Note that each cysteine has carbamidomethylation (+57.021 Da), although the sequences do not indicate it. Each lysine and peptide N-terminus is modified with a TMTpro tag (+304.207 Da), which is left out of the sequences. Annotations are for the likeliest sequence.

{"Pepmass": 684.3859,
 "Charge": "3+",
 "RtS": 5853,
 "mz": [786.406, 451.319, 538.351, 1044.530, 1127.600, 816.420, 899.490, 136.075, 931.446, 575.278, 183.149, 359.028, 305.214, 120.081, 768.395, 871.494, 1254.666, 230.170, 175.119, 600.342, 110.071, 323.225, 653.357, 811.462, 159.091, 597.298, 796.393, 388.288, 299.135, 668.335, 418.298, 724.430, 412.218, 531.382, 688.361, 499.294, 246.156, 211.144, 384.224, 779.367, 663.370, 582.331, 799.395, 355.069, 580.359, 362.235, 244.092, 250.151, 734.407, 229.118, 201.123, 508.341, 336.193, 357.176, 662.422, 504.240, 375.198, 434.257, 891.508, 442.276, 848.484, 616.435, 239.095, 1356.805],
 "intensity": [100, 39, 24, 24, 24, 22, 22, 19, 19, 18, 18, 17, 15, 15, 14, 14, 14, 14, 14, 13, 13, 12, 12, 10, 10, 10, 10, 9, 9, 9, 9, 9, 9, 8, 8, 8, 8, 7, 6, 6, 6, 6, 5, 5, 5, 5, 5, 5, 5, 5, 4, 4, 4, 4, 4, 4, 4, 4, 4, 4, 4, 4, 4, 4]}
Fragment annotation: 451.319 y1, 538.351 y2, 724.430 y3, 811.462 y4, 362.235 b1, 499.294 b2, 250.151 b2++, 600.342 b3, 336.193 b4++, 786.406 b5, 899.490 b6, 1127.600 b8, 582.331 b3-H2O, 768.395 b5-H2O, 871.494 a6, 201.123 int LS, 229.118 int DL, 110.071 imm. H, 159.091 imm. W, 305.214 intact tag
Call: GHTADLLDLSWSK - confident
PTMs: only the fixed ones | Molecular formula: C80[13C]14H149N19[15N]4O27 | Calculated mass: 2050.1344 Da | Precursor error: +0.7 ppm | Share of listed intensity explained: 46% | Species: Mus musculus | Order not fixed by the main ion series: L7-D8

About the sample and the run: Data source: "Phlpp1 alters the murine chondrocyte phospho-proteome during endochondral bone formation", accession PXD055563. The sample was obtained from Mus musculus. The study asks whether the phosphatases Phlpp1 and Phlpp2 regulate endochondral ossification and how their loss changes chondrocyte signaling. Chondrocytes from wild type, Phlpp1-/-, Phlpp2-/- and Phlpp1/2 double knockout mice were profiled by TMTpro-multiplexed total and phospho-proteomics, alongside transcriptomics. Sample conditions: material: chondrocytes; extract: total protein (unenriched); fraction: 09. Digestion enzyme: trypsin. Analysis was carried out on Orbitrap Fusion Lumos.